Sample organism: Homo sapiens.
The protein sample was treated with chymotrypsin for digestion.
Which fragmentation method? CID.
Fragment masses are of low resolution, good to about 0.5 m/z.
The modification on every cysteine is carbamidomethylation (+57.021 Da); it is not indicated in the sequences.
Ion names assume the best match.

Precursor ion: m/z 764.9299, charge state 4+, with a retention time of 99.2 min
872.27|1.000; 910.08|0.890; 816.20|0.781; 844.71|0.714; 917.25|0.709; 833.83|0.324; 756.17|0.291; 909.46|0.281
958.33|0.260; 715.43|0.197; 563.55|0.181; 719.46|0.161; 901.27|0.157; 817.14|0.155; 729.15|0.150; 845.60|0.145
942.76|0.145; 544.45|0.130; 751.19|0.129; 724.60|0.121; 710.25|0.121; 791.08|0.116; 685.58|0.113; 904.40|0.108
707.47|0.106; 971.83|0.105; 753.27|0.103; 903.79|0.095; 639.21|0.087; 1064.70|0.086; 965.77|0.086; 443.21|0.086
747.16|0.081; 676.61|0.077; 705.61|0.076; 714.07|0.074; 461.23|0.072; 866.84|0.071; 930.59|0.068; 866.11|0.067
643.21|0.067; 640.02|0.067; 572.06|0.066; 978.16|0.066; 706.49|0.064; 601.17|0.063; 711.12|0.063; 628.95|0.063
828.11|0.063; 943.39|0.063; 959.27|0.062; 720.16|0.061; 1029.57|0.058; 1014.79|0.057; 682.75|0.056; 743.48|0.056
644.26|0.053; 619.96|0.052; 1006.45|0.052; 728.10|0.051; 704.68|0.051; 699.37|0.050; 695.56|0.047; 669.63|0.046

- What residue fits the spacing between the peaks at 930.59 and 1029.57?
  For a gap of 98.98, the match is valine (V), with residue mass 99.07.

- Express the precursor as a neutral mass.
  By the relation M = (m/z − 1.00728) × 4, M is 3055.690 Da.

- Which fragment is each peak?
  751.19 (y7); 816.20 (y15++); 544.45 (y15+++); 844.71 (y16++); 901.27 (y17++); 958.33 (y18++); 639.21 (y18+++); 1014.79 (y19++); 791.08 (y22+++); 833.83 (y23+++); 872.27 (y24+++); 942.76 (y26+++); 971.83 (y27+++); 930.59 (b9); 1029.57 (b10); 685.58 (b13++); 714.07 (b14++)

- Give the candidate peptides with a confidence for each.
  SGSVIDQSRVLNLGPITRKGVQATVSRAF, 0.99

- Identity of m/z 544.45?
  The ion observed at m/z 544.45 is y15+++. It represents the last 15 residues (PITRKGVQATVSRAF), charge 3+.

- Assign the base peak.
  Assignment for m/z 872.27: y24+++, i.e. the last 24 residues (DQSRVLNLGPITRKGVQATVSRAF), charge 3+.